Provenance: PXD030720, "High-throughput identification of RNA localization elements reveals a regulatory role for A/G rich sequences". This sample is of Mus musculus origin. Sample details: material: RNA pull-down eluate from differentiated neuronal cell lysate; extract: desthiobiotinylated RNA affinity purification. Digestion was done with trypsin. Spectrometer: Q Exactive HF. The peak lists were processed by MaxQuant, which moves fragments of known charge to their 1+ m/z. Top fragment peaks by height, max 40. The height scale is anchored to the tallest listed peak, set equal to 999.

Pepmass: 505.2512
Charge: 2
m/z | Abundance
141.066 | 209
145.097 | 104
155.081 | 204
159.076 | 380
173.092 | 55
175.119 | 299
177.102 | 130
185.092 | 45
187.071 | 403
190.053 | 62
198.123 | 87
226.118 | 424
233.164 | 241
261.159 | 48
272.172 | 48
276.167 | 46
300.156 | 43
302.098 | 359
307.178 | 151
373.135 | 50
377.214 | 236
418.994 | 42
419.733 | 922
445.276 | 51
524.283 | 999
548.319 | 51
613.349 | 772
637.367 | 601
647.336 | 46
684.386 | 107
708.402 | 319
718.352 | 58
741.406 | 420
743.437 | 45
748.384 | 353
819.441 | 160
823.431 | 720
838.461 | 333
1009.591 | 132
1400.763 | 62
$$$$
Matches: {"GEDALFTTR": "99%"}
Mods: none
Elemental formula: C43H68N12O16
Bonds covered: 7 of 8
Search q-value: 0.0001
Protein: Translocation protein SEC62 (Sec62, Q8BU14)
Location: 67-75
Organism: Mus musculus
Neutral mass: 1008.488 Da
Order not shown by the fragments: G1-E2
Fragment matches: 159.08: a2; 175.12: y1; 187.07: b2; 233.16: internal-LF-CO; 261.16: internal-LF; 276.17: y2; 300.16: internal-DAL; 302.10: b3; 373.14: b4; 377.21: y3; 524.28: y4; 637.37: y5; 708.40: y6; 823.43: y7